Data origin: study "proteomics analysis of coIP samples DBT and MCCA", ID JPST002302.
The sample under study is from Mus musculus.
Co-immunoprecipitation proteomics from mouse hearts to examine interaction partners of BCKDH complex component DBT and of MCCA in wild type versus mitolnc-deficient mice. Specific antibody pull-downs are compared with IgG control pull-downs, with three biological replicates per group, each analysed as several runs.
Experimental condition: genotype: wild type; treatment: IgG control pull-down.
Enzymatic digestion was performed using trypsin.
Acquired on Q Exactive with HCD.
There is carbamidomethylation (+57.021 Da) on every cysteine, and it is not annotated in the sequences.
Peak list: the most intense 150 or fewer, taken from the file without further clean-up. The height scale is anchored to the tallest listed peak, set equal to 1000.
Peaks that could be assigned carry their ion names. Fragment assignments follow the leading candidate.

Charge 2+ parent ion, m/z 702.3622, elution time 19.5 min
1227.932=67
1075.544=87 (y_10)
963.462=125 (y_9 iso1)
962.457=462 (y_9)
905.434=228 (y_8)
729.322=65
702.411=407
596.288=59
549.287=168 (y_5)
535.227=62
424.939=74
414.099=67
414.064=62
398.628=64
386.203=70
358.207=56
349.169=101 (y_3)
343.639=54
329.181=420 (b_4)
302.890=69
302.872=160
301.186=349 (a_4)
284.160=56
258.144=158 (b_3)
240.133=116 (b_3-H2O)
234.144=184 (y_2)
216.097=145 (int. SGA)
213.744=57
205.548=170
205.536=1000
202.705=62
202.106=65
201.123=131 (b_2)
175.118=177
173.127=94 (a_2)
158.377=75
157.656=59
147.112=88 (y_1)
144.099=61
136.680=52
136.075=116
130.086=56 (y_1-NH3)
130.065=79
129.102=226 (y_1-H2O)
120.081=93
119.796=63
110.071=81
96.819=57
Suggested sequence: ISGAIGPCVSLN[+0.9840]SK (confidence 0.99)
Modifications: deamidation on N12 | Calculated monoisotopic mass: 1402.7126 Da | Error: -2.0 ppm | Matched intensity: 46% | Backbone bonds with an ion: 9 of 13 | Protein: Protein transport protein Sec23A (Sec23a, Q01405) | Taxon: Mus musculus | Measured neutral mass: 1402.710 Da